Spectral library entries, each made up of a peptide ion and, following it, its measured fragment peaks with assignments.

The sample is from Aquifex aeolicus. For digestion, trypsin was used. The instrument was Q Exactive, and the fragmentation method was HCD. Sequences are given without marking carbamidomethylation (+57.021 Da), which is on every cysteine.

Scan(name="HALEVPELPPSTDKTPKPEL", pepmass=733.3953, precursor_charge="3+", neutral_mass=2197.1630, peakList=[(169.096, 3), (181.108, 6, "a2"), (199.108, 4, "int. TP"), (209.103, 24, "b2"), (226.154, 6, "int. PK"), (227.102, 22, "int. PE"), (243.134, 4, "y2-H2O"), (282.145, 3, "int. PPS"), (282.181, 5), (304.177, 4, "b3-H2O"), (314.170, 3, "int. ALE"), (322.187, 5, "b3"), (324.180, 3, "b6++"), (340.188, 7, "y3-H2O"), (358.197, 30, "y3"), (388.702, 2, "b7++"), (444.222, 2), (451.231, 13, "b4"), (477.250, 2), (498.218, 4, "int. PPSTD"), (522.303, 6, "a5"), (525.282, 3), (536.264, 2), (541.280, 2), (548.284, 2), (550.298, 52, "b5"), (583.343, 10, "y5"), (589.807, 7), (598.811, 4), (606.826, 7, "y11++"), (626.316, 4, "int. PPSTDK"), (630.311, 4, "int. PSTDKT"), (646.343, 8, "y12-H2O++"), (655.235, 2), (655.353, 100, "y12++"), (681.382, 3), (684.391, 4, "y6"), (691.340, 3), (712.391, 3), (727.368, 5), (748.403, 2, "a7"), (758.386, 2, "b7-H2O"), (771.402, 3), (776.394, 42, "b7"), (790.404, 9), (812.495, 6, "y7"), (824.945, 7, "y15++"), (861.479, 8, "a8"), (871.465, 3, "b8-H2O"), (889.478, 45, "b8"), (921.492, 3), (934.473, 5), (952.507, 14), (1028.565, 3, "y9"), (1066.538, 2), (1071.523, 6), (1081.551, 2), (1115.597, 6, "y10"), (1178.595, 2), (1184.609, 3), (1194.647, 3, "y11-H2O"), (1212.648, 32, "y11"), (1291.691, 5, "y12-H2O"), (1309.698, 28, "y12")])
Match confidence: 99%

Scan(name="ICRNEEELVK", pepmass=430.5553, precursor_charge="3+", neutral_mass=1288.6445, peakList=[(157.061, 3), (158.092, 5), (175.072, 10), (175.119, 10), (185.165, 3), (186.088, 4), (202.082, 3), (208.953, 5), (228.171, 3, "y2-H2O"), (243.135, 3, "int. EL"), (246.181, 20, "y2"), (259.092, 3, "int. EE"), (271.103, 2), (271.177, 2), (285.156, 3), (288.203, 7), (289.115, 6), (323.161, 3), (326.196, 2), (327.167, 3), (337.155, 3, "b5++"), (344.977, 4), (359.265, 8, "y3"), (360.029, 6), (360.151, 7), (361.026, 3), (372.180, 3), (401.287, 35), (409.659, 11), (414.199, 6), (466.202, 5, "b7++"), (470.298, 3, "y4-H2O"), (488.307, 9, "y4"), (500.356, 36), (508.774, 11, "y8++"), (532.230, 4), (544.267, 2, "b4"), (560.222, 8, "int. CRNE"), (571.393, 28), (571.766, 3), (579.784, 10, "y9-H2O++"), (580.278, 14, "y9-NH3++"), (581.376, 2), (588.788, 100, "y9++"), (599.341, 2, "y5-H2O"), (617.351, 10, "y5"), (658.277, 3), (668.412, 6), (673.309, 4, "b5"), (685.436, 36), (689.268, 10), (755.443, 5), (771.366, 3), (783.443, 3), (801.291, 4), (802.344, 3, "b6"), (818.310, 33), (903.397, 6, "a7"), (913.389, 4, "b7-H2O"), (914.375, 4, "b7-NH3"), (931.393, 46, "b7"), (1002.467, 10), (1030.461, 20), (1044.479, 5, "b8")])
Match confidence: 99%

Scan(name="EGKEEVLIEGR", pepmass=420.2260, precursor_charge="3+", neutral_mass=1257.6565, peakList=[(150.055, 7), (158.092, 8, "y1-NH3"), (172.090, 5, "y3-H2O++"), (175.119, 11, "y1"), (177.102, 4), (183.149, 3), (186.124, 3, "int. GK"), (199.181, 9, "int. LI-CO"), (201.123, 2), (205.097, 2), (215.114, 5, "y2-NH3"), (215.139, 4, "int. IE-CO"), (227.176, 3, "int. LI"), (232.117, 2), (232.140, 42, "y2"), (237.637, 7, "y4++"), (243.133, 4, "int. IE"), (259.092, 2, "int. EE"), (269.119, 3), (286.150, 4), (295.651, 4), (296.146, 2), (297.155, 6, "b3-H2O"), (304.655, 2), (313.660, 3), (315.166, 3, "b3"), (322.666, 3), (326.145, 6), (343.172, 8, "y3-H2O"), (344.158, 3, "y3-NH3"), (347.225, 3), (358.161, 4, "int. EEV"), (361.183, 83, "y3"), (396.223, 3), (408.188, 10), (426.197, 15, "b4-H2O"), (444.209, 4, "b4"), (457.242, 3, "y4-NH3"), (474.267, 100, "y4"), (480.244, 4), (486.259, 2, "int. KEEV"), (507.254, 4), (525.266, 5), (527.253, 2), (537.231, 5), (539.285, 3), (543.278, 3), (549.273, 3), (555.241, 20, "b5-H2O"), (573.248, 12, "b5"), (587.351, 35, "y5"), (623.308, 2), (626.317, 10), (633.337, 2), (636.298, 6), (644.327, 4, "a6"), (654.309, 30, "b6-H2O"), (662.353, 3), (668.322, 4), (672.319, 21, "b6"), (739.401, 4), (749.384, 2), (767.391, 10, "b7-H2O"), (785.401, 8, "b7")])
Match confidence: 99%